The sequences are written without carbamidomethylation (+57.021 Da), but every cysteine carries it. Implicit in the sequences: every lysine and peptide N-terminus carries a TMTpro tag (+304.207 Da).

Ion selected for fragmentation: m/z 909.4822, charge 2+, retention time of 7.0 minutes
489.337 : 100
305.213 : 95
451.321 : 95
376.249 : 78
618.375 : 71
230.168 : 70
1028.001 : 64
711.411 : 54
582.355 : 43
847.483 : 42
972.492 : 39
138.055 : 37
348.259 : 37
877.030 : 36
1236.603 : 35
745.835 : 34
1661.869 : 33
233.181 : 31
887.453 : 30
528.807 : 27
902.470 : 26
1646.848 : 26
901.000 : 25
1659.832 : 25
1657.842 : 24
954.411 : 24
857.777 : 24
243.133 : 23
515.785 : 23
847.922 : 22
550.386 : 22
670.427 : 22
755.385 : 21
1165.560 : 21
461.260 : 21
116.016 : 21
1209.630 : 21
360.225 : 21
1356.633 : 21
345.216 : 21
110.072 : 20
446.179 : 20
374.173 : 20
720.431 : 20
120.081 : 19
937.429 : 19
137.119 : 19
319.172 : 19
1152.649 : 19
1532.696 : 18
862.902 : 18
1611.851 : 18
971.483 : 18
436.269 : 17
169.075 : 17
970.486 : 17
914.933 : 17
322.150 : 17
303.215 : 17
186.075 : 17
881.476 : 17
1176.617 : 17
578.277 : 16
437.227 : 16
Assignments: y1 = 451.321, y2 = 582.355, y3 = 711.411, y5 = 971.483, b1 = 376.249, b2 = 489.337, b3 = 618.375, b5 = 847.483, b8 = 1236.603, a1 = 348.259, intact tag = 305.213
Best hit: ALETQMEEMK, high
Mods: only the fixed ones | Calculated mass: 1816.9560 Da | Precursor mass error: -3.4 ppm | From protein: Myosin-11 (MYH11, P35749) | Position in protein: 1536-1545 | Measured neutral mass: 1816.950 Da

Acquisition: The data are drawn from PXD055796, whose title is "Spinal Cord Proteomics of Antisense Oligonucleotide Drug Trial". Source organism: Homo sapiens. Recorded for this sample: run type: fraction series; material: spinal cord tissue; extract: high-pH reversed-phase peptide fraction; fraction: 62. Digestion: trypsin. The instrument was Orbitrap Astral, and the fragmentation method was HCD.